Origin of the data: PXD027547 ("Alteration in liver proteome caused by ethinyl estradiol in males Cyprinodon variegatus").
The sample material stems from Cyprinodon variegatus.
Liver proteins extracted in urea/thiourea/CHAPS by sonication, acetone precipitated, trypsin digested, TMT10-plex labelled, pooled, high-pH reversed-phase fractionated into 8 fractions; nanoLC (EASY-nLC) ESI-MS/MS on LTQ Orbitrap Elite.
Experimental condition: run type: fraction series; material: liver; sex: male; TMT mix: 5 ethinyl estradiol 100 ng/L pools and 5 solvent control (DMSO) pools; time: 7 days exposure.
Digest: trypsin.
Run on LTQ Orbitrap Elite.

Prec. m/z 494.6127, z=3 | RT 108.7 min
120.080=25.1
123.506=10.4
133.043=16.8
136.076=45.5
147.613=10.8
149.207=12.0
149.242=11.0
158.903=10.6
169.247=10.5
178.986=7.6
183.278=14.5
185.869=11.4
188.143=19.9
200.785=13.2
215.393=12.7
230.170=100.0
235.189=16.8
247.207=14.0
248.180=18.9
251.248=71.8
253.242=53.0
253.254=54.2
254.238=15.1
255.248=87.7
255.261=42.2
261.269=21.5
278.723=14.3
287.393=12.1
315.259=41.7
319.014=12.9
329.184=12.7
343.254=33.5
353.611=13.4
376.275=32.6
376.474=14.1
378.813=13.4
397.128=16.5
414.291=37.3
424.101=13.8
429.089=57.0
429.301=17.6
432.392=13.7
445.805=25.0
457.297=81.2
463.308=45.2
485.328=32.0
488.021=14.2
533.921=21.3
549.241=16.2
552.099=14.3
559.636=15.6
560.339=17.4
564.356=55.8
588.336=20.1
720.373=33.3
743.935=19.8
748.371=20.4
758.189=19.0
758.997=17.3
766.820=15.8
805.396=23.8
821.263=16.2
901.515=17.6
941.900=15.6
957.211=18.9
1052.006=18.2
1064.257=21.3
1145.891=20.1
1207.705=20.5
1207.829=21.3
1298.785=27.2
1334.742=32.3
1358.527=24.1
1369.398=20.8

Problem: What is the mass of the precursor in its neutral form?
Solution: 1480.816 Da. Working: subtract the proton mass 1.00728 from the m/z, then multiply by 3.

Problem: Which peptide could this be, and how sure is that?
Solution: [+229.1629]-INMC[+57.0215]GLTSK[+229.1629], confident, 99%

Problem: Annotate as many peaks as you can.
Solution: 230.17 intact tag; 457.30 b2; 564.36 y3; 463.31 y2; 315.26 a1; 343.25 b1; 720.37 a4; 376.28 y1; 805.40 b5; 748.37 b4; 588.34 b3; 429.30 a2; 560.34 a3; 133.04 immonium C(cam)